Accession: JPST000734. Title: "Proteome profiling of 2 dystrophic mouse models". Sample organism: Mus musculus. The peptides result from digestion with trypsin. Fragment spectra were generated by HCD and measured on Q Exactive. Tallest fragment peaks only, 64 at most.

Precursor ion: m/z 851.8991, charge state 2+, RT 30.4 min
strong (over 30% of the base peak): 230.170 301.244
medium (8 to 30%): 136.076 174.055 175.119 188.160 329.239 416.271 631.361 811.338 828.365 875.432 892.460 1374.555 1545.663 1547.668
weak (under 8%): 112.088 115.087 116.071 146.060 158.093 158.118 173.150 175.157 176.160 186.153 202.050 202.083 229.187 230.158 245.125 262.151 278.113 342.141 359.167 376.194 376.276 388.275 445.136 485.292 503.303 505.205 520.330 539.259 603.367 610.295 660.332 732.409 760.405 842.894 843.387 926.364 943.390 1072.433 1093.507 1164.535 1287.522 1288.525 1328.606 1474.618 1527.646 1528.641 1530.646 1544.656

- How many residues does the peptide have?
  Peptide length = 12 residues.

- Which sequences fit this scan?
  (tmt)-VSSQEDW(diox)AYNSR (90%)

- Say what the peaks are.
  175.119: y(1), 262.151: y(2), 376.194: y(3), 539.259: y(4), 610.295: y(5), 828.365: y(6), 943.390: y(7), 1072.433: y(8), 1287.522: y(10), 1374.555: y(11), 329.239: b(1), 416.271: b(2), 503.303: b(3), 631.361: b(4), 760.405: b(5), 875.432: b(6), 1093.507: b(7), 1164.535: b(8), 158.093: y(1)-NH3, 245.125: y(2)-NH3, 359.167: y(3)-NH3, 811.338: y(6)-NH3, 926.364: y(7)-NH3, 485.292: b(3)-H2O, 301.244: a(1), 388.275: a(2), 603.367: a(4), 732.409: a(5), 842.894: precursor-H2O²⁺, 843.387: precursor-NH3²⁺, 202.083: internal NS, 278.113: internal YN, 112.088: imm R-NH3, 136.076: imm Y, 230.170: whole tag

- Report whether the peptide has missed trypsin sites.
  Zero.

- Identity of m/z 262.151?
  The peak at m/z 262.151 comes from y(2), that is, the last 2 residues (SR), charge 1+.